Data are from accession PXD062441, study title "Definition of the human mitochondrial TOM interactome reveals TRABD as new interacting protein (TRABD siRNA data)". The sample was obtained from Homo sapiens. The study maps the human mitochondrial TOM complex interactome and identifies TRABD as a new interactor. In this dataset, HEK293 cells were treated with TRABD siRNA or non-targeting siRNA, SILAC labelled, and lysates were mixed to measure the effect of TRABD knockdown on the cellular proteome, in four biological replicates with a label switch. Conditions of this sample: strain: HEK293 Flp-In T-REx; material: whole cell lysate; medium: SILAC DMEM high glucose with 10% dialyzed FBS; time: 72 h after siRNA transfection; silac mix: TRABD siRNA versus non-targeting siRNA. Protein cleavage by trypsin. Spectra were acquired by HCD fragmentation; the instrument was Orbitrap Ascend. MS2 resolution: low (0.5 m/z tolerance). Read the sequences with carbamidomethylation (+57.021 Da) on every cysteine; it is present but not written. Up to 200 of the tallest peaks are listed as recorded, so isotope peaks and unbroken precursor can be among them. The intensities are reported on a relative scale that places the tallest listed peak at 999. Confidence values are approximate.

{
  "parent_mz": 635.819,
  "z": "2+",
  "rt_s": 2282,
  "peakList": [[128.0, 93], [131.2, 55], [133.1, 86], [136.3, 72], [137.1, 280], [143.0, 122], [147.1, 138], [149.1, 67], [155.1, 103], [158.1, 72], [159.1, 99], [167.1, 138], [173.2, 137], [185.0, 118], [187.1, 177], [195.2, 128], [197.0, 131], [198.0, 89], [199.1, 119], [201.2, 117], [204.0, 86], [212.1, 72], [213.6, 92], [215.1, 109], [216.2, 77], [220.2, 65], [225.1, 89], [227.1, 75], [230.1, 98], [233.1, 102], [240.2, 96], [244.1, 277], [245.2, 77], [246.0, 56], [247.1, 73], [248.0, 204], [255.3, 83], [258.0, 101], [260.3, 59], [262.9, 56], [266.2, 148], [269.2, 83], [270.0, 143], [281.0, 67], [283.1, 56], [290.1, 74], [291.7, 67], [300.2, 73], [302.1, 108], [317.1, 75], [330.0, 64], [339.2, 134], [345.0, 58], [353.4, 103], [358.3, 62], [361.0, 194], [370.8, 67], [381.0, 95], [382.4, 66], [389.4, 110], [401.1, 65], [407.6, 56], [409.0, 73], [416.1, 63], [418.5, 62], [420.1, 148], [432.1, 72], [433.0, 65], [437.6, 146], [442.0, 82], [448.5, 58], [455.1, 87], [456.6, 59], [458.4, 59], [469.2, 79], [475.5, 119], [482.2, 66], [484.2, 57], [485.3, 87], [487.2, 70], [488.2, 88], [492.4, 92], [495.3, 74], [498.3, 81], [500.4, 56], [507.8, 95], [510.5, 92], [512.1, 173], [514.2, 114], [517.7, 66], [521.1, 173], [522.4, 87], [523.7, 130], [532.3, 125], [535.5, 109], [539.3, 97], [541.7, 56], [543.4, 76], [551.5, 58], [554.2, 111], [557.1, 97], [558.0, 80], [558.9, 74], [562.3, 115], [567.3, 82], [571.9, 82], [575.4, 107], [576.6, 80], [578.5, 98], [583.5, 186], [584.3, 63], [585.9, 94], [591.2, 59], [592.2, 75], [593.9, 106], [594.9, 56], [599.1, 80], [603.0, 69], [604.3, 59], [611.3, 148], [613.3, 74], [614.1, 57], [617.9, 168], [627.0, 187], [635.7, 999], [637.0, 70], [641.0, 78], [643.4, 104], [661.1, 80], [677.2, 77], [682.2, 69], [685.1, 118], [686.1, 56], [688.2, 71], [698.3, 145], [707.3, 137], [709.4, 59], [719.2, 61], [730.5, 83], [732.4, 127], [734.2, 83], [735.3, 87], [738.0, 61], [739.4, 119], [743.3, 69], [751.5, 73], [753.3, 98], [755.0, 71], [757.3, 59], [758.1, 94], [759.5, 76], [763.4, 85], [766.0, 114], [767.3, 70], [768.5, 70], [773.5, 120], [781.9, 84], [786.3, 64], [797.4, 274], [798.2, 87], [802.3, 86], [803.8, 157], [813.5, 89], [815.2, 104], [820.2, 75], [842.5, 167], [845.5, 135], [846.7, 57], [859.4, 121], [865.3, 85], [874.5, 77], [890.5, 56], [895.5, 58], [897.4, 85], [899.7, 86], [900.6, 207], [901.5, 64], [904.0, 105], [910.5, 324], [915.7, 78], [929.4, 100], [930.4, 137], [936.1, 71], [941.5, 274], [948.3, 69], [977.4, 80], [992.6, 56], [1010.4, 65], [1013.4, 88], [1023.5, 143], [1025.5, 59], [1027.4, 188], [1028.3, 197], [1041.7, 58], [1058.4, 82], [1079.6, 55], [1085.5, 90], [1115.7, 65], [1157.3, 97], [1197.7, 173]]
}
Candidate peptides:
  SCLLHQFTEK(+8.01), 99%
PTMs: a heavy SILAC label on K10
Explained intensity: 10%
Cleavages seen: 6 of 9
Observed mass: 1269.623 Da
Residues the ladder does not order: S1-C2, F7-E9
Annotated peaks:
y1-18 137.1
y1 155.1
b2-18 230.1
b2 248.0
y4 532.3
b5 611.3
p-18^2 627.0
b6 739.4
y6 797.4
y6 iso1 798.2
y7 910.5
y8 1023.5